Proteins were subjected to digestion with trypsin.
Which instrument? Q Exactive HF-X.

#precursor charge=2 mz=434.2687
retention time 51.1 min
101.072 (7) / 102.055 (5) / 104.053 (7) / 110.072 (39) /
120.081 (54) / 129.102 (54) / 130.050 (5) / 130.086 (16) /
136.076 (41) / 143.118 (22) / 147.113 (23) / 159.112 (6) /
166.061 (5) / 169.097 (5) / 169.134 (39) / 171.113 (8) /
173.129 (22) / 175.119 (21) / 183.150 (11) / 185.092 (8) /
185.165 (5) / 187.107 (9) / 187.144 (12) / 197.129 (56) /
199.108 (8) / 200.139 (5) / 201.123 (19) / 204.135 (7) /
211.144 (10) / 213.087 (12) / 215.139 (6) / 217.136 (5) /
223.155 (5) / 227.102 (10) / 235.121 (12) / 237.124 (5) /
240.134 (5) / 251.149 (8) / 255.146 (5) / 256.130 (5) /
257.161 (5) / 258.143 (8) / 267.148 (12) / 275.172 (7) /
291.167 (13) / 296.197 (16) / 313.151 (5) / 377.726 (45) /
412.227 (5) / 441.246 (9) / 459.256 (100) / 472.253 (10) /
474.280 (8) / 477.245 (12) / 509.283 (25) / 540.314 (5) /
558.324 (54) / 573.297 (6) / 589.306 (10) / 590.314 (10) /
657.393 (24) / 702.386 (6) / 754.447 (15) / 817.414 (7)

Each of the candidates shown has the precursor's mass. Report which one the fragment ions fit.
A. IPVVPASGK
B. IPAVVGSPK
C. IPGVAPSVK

A fits best. Matching the b and y ions to the spectrum gives 9 for A, 5 for B and 5 for C.

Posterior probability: 99%
Fragment assignments:
459.256: y5
129.102: y1-H2O
558.324: y6
377.726: y8^2
657.393: y7
147.113: y1
130.086: y1-NH3
296.197: int. PVV
754.447: y8
291.167: y3
183.150: a2
211.144: b2
441.246: y5-H2O
187.107: y2-NH3
204.135: y2
256.130: int. PAS
540.314: y6-H2O
313.151: int. PASG